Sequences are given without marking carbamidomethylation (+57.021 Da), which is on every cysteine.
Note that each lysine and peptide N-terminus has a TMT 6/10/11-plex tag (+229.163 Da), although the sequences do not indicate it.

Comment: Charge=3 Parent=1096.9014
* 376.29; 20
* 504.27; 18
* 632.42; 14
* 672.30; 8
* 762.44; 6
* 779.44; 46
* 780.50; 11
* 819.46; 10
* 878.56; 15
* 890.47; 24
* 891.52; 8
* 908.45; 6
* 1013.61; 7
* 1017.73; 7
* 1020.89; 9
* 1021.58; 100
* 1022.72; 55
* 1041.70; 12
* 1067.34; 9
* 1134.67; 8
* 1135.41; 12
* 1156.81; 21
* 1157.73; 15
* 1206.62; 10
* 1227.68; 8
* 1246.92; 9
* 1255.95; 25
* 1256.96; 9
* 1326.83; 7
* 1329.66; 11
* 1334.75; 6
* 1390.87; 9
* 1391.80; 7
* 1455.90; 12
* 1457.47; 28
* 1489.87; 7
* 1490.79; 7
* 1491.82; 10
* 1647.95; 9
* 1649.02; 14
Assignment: VEDVFAMPQSGTGVSVEAVDYVFQQK - 0.99
Mods: only the fixed ones | Formula: C142[13C]8H232N32[15N]2O46S | Calculated mass: 3287.6790 Da | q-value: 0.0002 | Protein: 26S proteasome non-ATPase regulatory subunit 14 (PAPYR_7164, A0ABQ8UG51) | Residues: 244-269 | Protein's organism: Paratrimastix pyriformis | Neutral mass: 3287.682 Da | Order not fixed by the main ion series: V1-V4, P8-G11, G13-V14, S15-V16
Fragment assignments:
y1: 376.29
y2: 504.27
y3: 632.42
b4: 672.30
y4-17: 762.44
y4: 779.44
y4+i: 780.50
b5: 819.46
y5: 878.56
b6: 890.47
b6+i: 891.52
b16-18^2: 908.45
b18^2: 1017.73
b7: 1021.58
b7+i: 1022.72
y6: 1041.70
b19^2: 1067.34
y19^2: 1134.67
y7: 1156.81
y7+i: 1157.73
b22-18^2 or b9: 1246.92
b22^2 or y8: 1255.95
y9: 1326.83
b11: 1390.87
b11+i: 1391.80
y10: 1455.90
b25^2: 1457.47
b12: 1491.82
b14: 1647.95

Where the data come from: The sample analysed here came from Paratrimastix pyriformis. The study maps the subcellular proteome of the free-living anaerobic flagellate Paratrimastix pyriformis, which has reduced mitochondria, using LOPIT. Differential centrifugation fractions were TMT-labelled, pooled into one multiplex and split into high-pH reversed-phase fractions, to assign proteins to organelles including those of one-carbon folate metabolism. Conditions of this sample: material: cells; tmt channels: differential centrifugation subcellular fractions (LOPIT). The protein sample was treated with trypsin for digestion. The instrument in this experiment was Orbitrap Fusion; ions were fragmented by CID. Fragments were measured at unit resolution, so match them within 0.5 m/z.